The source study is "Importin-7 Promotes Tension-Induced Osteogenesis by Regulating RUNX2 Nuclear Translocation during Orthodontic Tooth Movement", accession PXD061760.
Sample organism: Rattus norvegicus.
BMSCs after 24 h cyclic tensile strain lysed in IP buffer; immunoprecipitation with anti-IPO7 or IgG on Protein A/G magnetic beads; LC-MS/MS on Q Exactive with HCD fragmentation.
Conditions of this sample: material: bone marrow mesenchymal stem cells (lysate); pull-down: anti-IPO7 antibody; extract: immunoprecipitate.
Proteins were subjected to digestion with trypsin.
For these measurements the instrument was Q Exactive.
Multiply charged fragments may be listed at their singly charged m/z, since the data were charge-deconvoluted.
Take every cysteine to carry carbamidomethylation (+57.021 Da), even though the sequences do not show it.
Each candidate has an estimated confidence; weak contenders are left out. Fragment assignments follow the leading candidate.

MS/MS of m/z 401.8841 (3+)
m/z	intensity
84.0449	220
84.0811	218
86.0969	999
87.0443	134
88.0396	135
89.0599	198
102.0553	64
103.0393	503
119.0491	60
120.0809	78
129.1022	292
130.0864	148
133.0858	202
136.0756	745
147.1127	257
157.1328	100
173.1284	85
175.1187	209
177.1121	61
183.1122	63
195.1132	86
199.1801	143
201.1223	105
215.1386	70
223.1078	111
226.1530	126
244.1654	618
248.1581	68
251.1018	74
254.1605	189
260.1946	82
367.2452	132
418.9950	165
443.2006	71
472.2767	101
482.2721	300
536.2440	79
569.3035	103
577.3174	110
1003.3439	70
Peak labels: {"147.1127": "y1+ +K", "244.1654": "y2+ +P", "472.2767": "y4+ +DL", "254.1605": "b2+ +RP", "367.2452": "b3+ +I", "482.2721": "b4+ +D", "569.3035": "b5+ +S", "129.1022": "y1-H2O+", "130.0864": "y1-NH3+", "226.1530": "y2-H2O+", "175.1187": "b3-H2O++", "223.1078": "SY-CO internal", "251.1018": "SY internal", "84.0811": "imm. K-NH3", "86.0969": "imm. L/I", "88.0396": "imm. D", "136.0756": "imm. Y"}
Sequence: RPIDSYDLPK
Match confidence: 99%
Competing matches: none in contention
Modifications: none | Chemical formula: C54H86N14O17 | Precursor error: +0.8 ppm | Cleavages seen: 7 of 9 | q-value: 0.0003 | Observed mass: 1202.630 Da | Stretches of unproven order: R1-P2, D7-L8